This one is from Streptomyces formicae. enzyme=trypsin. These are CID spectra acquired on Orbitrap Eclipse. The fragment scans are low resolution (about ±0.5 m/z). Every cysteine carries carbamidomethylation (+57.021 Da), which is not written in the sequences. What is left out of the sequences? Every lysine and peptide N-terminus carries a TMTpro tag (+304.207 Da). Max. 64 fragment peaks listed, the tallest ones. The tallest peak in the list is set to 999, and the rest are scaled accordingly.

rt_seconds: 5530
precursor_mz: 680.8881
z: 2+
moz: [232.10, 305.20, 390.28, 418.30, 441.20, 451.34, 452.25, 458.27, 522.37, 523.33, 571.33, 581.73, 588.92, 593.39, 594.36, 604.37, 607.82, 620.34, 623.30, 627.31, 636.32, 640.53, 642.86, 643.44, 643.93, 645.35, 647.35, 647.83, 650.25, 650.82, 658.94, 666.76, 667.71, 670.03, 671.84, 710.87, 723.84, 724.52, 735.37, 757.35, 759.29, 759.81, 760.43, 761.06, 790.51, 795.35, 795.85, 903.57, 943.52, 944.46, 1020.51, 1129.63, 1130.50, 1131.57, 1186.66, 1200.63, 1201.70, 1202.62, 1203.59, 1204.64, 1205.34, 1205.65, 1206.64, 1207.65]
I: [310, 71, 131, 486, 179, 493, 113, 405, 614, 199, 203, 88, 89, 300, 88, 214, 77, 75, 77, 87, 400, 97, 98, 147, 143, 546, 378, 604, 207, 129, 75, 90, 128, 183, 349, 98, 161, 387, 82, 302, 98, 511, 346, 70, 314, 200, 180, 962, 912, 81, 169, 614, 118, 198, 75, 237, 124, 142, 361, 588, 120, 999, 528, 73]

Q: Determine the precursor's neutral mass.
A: The neutral mass is 1359.762 Da, from (m/z − 1.00728) × 2.

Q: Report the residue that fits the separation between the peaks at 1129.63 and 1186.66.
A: The match is glycine (G): gap 57.03, residue mass 57.02.

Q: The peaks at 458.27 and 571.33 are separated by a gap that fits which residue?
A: The spacing of 113.06 matches leucine or isoleucine (L/I), whose residue mass is 113.08.

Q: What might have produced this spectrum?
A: LWWIPEGR, 99%

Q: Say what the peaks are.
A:
y2: 232.10
a1: 390.28
b1: 418.30
y4-NH3: 441.20
y4: 458.27
y5: 571.33
b2: 604.37
p-H2O++: 671.84
y6: 757.35
b3: 790.51
b4: 903.57
y7: 943.52
y7 13C: 944.46
b6: 1129.63
b6 13C: 1130.50
b7: 1186.66

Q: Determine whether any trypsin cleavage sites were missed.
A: There are none.

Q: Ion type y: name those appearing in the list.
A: y2, y4, y5, y6 and y7.

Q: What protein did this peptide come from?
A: 4-alpha-glucanotransferase (KY5_2788c, A0A291Q8G0), residues 462 to 469.

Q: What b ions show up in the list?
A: b1, b2, b3, b4, b6 and b7.